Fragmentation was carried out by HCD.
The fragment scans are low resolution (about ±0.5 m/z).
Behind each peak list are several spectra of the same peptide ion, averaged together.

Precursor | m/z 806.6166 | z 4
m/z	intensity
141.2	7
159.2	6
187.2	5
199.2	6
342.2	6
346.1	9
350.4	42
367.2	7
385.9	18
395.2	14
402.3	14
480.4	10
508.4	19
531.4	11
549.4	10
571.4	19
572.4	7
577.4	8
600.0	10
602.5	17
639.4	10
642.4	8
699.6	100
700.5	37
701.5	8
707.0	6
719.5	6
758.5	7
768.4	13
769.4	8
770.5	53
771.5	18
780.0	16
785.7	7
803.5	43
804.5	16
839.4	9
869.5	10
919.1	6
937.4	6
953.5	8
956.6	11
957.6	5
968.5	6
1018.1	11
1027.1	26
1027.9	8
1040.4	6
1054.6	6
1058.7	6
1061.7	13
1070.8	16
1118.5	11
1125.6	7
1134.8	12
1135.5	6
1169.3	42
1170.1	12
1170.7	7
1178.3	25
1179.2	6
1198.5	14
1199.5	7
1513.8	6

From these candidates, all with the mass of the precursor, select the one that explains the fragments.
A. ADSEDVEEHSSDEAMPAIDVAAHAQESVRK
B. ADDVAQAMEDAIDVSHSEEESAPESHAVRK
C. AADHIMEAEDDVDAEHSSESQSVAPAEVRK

C, i.e. AADHIMEAEDDVDAEHSSESQSVAPAEVRK. Series b and y, matched ions: 7 for A, 4 for B and 25 for C.

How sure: almost certain, 99%
Peak assignments: 402.3 [y3], 531.4 [y4], 602.5 [y5], 699.6 [y6], 350.4 [y6^2+], 770.5 [y7], 385.9 [y7^2+], 869.5 [y8], 956.6 [y9], 395.2 [b4], 508.4 [b5], 639.4 [b6], 768.4 [b7], 839.4 [b8], 968.5 [b9], 1198.5 [b11], 600.0 [b11^2+], 707.0 [b13^2+], 919.1 [b17^2+], 1027.1 [b19^2+], 1070.8 [b20^2+], 1134.8 [b21^2+], 1178.3 [b22^2+], 953.5 [b18-H2O^2+], 1018.1 [b19-H2O^2+], 1061.7 [b20-H2O^2+], 1125.6 [b21-H2O^2+], 1169.3 [b22-H2O^2+], 367.2 [a4], 480.4 [a5], 700.5 [y6 isotope], 769.4 [b7 isotope], 771.5 [y7 isotope], 957.6 [y9 isotope], 1199.5 [b11 isotope]